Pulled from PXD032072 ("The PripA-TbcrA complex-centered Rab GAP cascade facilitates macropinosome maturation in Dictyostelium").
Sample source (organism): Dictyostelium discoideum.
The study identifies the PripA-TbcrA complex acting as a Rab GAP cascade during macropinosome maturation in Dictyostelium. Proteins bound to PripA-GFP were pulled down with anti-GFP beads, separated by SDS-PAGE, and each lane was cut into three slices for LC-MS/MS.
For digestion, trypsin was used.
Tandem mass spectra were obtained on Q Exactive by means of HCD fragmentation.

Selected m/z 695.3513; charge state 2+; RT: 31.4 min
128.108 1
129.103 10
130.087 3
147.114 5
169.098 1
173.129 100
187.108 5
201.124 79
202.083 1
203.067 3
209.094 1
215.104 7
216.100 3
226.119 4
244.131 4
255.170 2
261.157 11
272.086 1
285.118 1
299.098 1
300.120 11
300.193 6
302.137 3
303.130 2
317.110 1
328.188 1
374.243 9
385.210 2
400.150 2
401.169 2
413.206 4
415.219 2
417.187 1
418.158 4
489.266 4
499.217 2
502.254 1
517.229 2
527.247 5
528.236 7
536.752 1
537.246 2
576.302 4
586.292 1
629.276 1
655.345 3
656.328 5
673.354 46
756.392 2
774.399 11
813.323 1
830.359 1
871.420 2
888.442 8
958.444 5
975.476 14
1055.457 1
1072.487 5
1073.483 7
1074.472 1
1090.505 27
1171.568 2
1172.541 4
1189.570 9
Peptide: SLVDSNTPSDLNK
Confidence in the match: 0.99
Mods: none
Formula: C57H96N16O24
Protein's organism: Dictyostelium discoideum
Precursor neutral mass: 1388.688 Da
Specificity: one end was not made by the enzyme
Peak labels: 147.114 is y1; 261.157 is y2; 374.243 is y3; 489.266 is y4; 576.302 is y5; 673.354 is y6; 774.399 is y7; 888.442 is y8; 975.476 is y9; 1090.505 is y10; 1189.570 is y11; 201.124 is b2; 300.193 is b3; 415.219 is b4; 502.254 is b5; 129.103 is y1-H2O; 130.087 is y1-NH3; 244.131 is y2-NH3; 655.345 is y6-H2O; 656.328 is y6-NH3; 756.392 is y7-H2O; 871.420 is y8-NH3; 958.444 is y9-NH3; 1072.487 is y10-H2O; 1073.483 is y10-NH3; 536.752 is y10-H2O(2+); 537.246 is y10-NH3(2+); 1171.568 is y11-H2O; 1172.541 is y11-NH3; 586.292 is y11-H2O(2+); 173.129 is a2; 187.108 is VD-CO internal; 202.083 is SN internal; 203.067 is DS internal; 215.104 is VD internal; 216.100 is NT internal; 285.118 is SNT-H2O internal; 299.098 is DSN-H2O internal; 300.120 is PSD internal; 302.137 is VDS internal; 303.130 is SNT internal; 317.110 is DSN internal; 328.188 is LVD internal; 401.169 is TPSD internal; 413.206 is PSDL internal; 418.158 is DSNT internal; 527.247 is PSDLN internal